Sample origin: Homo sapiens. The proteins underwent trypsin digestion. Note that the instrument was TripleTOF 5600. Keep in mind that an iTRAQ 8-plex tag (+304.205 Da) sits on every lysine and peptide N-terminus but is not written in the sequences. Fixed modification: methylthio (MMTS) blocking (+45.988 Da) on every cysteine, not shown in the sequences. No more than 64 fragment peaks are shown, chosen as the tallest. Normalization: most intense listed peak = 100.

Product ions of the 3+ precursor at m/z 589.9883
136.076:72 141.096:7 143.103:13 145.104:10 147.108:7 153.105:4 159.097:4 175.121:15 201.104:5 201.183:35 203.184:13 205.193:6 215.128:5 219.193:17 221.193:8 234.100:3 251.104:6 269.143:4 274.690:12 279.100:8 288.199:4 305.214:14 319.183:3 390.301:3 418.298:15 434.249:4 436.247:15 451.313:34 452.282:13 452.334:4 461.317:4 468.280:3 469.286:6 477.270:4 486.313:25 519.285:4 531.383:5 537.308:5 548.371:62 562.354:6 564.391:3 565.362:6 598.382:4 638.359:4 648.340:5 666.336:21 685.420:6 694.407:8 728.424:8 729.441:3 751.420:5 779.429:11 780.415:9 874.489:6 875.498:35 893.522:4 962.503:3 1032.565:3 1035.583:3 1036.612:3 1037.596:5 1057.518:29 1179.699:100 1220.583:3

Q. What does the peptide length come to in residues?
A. 9 residues long.

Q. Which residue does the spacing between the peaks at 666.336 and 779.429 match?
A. The difference is 113.093, which corresponds to leucine or isoleucine (L/I), residue mass 113.084.

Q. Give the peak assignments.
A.
451.313,y1
548.371,y2
274.690,y2++
436.247,b1
537.308,b2
666.336,b3
779.429,b4
1057.518,b6
1220.583,b7
694.407,y3-NH3
519.285,b2-H2O
648.340,b3-H2O
638.359,a3
136.076,Imm-Y
305.214,tag ion

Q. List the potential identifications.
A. MTELYDYPK
How sure: 0.99

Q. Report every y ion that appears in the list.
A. y1 and y2.

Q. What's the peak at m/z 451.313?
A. Ion: y1. m/z: 451.313. Corresponds to the last residue (K), charge 1+.

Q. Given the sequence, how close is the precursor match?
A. Using the theoretical m/z of 589.9864, one obtains an error of +3.2 ppm.